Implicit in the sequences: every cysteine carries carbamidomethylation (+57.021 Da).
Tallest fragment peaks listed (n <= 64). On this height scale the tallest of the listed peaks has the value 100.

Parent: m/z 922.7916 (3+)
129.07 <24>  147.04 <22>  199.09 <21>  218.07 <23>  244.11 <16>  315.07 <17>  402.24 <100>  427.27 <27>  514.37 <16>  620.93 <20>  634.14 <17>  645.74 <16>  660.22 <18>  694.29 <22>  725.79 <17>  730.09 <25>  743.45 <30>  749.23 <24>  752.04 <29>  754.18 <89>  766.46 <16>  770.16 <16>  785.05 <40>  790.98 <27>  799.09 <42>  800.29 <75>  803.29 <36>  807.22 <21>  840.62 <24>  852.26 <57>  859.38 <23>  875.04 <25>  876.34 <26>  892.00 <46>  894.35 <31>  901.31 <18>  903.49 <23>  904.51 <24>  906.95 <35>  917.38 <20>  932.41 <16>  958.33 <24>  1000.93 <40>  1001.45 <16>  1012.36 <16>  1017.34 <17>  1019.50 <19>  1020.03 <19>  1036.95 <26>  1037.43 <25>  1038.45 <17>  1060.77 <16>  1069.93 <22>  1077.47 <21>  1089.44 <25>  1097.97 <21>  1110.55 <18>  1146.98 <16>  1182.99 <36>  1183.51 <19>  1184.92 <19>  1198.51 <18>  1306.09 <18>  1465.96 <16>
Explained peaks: 147.04 y1 +K, 218.07 y2 +A, 402.24 y4 +PS, 694.29 y6 +YE, 725.79 y12^2, 840.62 y14^2 +ND, 876.34 y15^2 +A, 932.41 y16^2 +I, 1000.93 y17^2 +H, 1069.93 y18^2 +H, 1097.97 y19^2 +G, 770.16 y20^3 +L, 1198.51 y21^2 +S, 799.09 y21^3, 1306.09 y23^2 +SQ, 244.11 b3 +GVS, 766.46 b8, 903.49 b9 +H, 894.35 b17^2, 1036.95 b19^2 +WV, 1182.99 b21^2 +YE, 1077.47 y9-NH3, 129.07 a2 or y1-H2O
First choice: GVSQSLGHHIANDTVRDWVYEPSAK (confident)
Molecular formula: C121H184N36O39 | Monoisotopic mass: 2765.3521 Da | Precursor mass error: +0.3 ppm | From protein: Nitrogenase protein alpha chain (nifD, O84929) | Protein positions: 186-210 | Protein's organism: Trichodesmium erythraeum | Precursor neutral mass: 2765.353 Da | Stretches of unproven order: G1-V2, N12-D13, T14-D17, W18-V19, Y20-E21, P22-S23

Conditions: Organism(s): Trichodesmium erythraeum IMS101. Recorded for this sample: strain: IMS101. Protease: trypsin. MS used: Orbitrap Fusion. Low-resolution MS/MS; allow 0.5 m/z on fragment masses.